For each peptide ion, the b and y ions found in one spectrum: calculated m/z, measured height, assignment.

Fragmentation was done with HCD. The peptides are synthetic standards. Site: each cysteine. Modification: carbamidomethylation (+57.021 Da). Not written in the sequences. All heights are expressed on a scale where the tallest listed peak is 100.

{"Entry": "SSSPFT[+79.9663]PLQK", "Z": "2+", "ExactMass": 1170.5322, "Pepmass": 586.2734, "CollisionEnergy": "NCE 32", "mz": [147.11,175.07,275.17,455.73,485.31,499.24,813.39,910.44,997.48], "intensity": [25,9,11,100,48,23,23,48,8], "ion": ["y1","b2","y2","y7++","y4","y8++","y6","y7","y8"]}

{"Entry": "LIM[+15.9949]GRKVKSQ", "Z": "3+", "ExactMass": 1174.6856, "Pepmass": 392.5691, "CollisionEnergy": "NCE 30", "mz": [147.08,227.18,234.11,362.20,401.75,475.27,531.81], "intensity": [17,4,20,8,12,100,81], "ion": ["y1","b2","y2","y3","y7++","y8++","y9++"]}

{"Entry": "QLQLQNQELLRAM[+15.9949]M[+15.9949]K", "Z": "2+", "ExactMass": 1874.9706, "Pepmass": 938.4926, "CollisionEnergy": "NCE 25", "mz": [242.15,370.21,483.29,512.22,668.32,753.89,817.92,1023.53,1265.63,1393.69,1506.78], "intensity": [27,43,25,28,74,28,98,25,100,41,36], "ion": ["b2","b3","b4","y4","y5","y12++","y13++","y8","y10","y11","y12"]}

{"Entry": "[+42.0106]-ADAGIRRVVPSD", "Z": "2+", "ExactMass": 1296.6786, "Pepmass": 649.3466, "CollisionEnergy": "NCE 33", "mz": [221.08,229.08,300.12,318.13,357.14,391.72,417.20,441.25,490.79,499.79,535.31,539.31,582.83,592.82,626.33,672.37], "intensity": [3,5,6,35,3,8,2,4,10,2,100,1,7,2,1,2], "ion": ["y2","b2","b3","y3","b4","b7++","y4","b8++","b9++","y9++","y10++","b10++","b11++","y11++","b6","y6"]}

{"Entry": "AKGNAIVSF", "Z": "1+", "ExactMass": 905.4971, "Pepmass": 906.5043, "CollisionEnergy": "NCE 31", "mz": [200.14,253.12,371.20,442.24,555.32,654.39,741.43], "intensity": [15,5,32,48,100,81,17], "ion": ["b2","y2","b4","b5","b6","b7","b8"]}

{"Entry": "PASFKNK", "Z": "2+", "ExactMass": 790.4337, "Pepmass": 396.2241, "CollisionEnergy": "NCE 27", "mz": [147.11,169.10,256.13,261.16,347.70,389.25,531.29,536.32,623.35,694.39], "intensity": [21,48,5,27,7,13,5,7,100,98], "ion": ["y1","b2","b3","y2","y6++","y3","b5","y4","y5","y6"]}